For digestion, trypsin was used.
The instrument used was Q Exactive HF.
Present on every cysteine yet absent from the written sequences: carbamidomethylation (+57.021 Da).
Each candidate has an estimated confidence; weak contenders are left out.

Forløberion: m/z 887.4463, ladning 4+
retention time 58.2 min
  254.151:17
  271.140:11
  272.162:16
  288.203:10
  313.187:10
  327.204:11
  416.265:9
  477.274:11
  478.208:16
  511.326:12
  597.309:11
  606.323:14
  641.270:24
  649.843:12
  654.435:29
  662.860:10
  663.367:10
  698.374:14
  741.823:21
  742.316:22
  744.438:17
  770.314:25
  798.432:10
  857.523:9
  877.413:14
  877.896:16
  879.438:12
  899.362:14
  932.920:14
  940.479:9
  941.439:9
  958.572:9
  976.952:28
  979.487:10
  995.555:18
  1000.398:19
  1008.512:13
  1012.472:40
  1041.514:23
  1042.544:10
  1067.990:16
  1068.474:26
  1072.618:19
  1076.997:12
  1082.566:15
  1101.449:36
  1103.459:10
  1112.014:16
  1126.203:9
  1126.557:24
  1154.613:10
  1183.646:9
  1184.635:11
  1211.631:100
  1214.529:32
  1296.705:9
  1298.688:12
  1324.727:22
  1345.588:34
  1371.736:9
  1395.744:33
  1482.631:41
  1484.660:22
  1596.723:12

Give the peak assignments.
478.208 (y4), 641.270 (y5 +Y), 770.314 (y6 +E), 899.362 (y7 +E), 1000.398 (y8 +T), 1101.449 (y9 +T), 1214.529 (y10 +L), 1345.588 (y11 +M), 1482.631 (y12 +H), 741.823 (y12++), 877.413 (y15++ +SAI), 941.439 (y16++ +Q), 976.952 (y17++ +A), 1012.472 (y18++ +A), 1112.014 (y20++ +AQ), 1126.203 (y30+++), 272.162 (b3 +AVT), 654.435 (b6 +LLR), 995.555 (b9 +PED), 1082.566 (b10 +S), 1211.631 (b11 +E), 606.323 (b11++), 1324.727 (b12 +L), 662.860 (b12++), 1395.744 (b13 +A), 698.374 (b13++), 932.920 (y16-NH3++), 1067.990 (y19-NH3++), 254.151 (b3-H2O), 597.309 (b11-H2O++), 271.140 (int(AQA)), 313.187 (int(LAQ)), 663.367 (b12++ isotope)

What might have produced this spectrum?
AVTLLRPEDSELAQAAQSAIHMLTTEEYGMDR [very high]

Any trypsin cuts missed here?
No site was missed.